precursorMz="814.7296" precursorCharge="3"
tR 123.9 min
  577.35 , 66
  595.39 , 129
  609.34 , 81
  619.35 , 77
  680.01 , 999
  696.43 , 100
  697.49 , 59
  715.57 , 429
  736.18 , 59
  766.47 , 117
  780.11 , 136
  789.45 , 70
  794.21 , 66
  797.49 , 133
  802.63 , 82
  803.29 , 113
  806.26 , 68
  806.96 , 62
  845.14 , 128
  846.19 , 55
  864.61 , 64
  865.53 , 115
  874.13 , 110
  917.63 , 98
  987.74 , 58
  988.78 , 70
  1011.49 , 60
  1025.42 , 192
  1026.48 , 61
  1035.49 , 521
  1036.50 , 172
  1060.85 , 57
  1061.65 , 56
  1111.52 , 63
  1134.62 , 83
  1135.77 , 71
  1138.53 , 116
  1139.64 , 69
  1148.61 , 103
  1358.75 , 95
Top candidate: FLHDPTATEGYVGC[Propionamide]ALSSTVFR
Assignment confidence: 35%
Also possible: other (65%)
Fragment ions: [(609.34, "y(5)"), (696.43, "y(6)"), (697.49, "y(6) 13C"), (715.57, "y(13)^2"), (874.13, "b(16)^2"), (917.63, "b(17)^2"), (1011.49, "b(19)^2"), (1060.85, "b(20)^2"), (1111.52, "y(10)"), (1134.62, "b(21)^2")]

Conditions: Organism: Magallana gigas. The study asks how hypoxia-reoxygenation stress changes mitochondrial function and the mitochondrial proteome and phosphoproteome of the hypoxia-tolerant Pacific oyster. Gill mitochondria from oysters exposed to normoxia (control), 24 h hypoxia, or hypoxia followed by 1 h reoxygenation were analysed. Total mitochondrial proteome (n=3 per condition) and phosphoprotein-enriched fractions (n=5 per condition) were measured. The sample: material: gill mitochondria; extract: phosphoprotein-enriched mitochondrial proteins. The peptides come from proteins digested with trypsin. The fragments were produced by CID. Fragment tolerance: 0.5 m/z.